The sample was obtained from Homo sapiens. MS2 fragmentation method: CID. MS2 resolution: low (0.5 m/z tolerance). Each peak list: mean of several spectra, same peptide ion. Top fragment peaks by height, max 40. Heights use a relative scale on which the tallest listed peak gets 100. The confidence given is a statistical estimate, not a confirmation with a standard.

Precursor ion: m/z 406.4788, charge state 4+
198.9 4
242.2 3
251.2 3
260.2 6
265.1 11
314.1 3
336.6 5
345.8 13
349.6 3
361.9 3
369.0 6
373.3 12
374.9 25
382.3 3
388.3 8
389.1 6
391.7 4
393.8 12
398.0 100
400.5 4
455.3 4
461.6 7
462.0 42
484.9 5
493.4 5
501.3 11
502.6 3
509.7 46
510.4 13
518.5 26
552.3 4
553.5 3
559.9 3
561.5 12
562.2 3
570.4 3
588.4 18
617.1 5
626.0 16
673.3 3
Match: KQFTKC[+57.0215]ELSQLLK
Probability: 99%
Theoretical neutral mass: 1621.8862 Da | Matched intensity: 45% | Organism: Homo sapiens | Residues whose order the peaks leave open: K1-T4, K5-E7, L12-K13
Peak identities:
198.9 4 unassigned
242.2 3 unassigned
251.2 3 unassigned
260.2 6 y2
265.1 11 unassigned
314.1 3 unassigned
336.6 5 unassigned
345.8 13 unassigned
349.6 3 unassigned
361.9 3 unassigned
369.0 6 unassigned
373.3 12 y3
374.9 25 b9^3
382.3 3 unassigned
388.3 8 unassigned
389.1 6 unassigned
391.7 4 unassigned
393.8 12 unassigned
398.0 100 unassigned
400.5 4 unassigned
455.3 4 unassigned
461.6 7 unassigned
462.0 42 b7^2
484.9 5 unassigned
493.4 5 unassigned
501.3 11 y4
502.6 3 unassigned
509.7 46 b8-H2O^2 or b8-NH3^2
510.4 13 unassigned
518.5 26 b8^2
552.3 4 unassigned
553.5 3 unassigned
559.9 3 y9^2
561.5 12 unassigned
562.2 3 unassigned
570.4 3 y5-H2O
588.4 18 y5
617.1 5 unassigned
626.0 16 b10^2
673.3 3 unassigned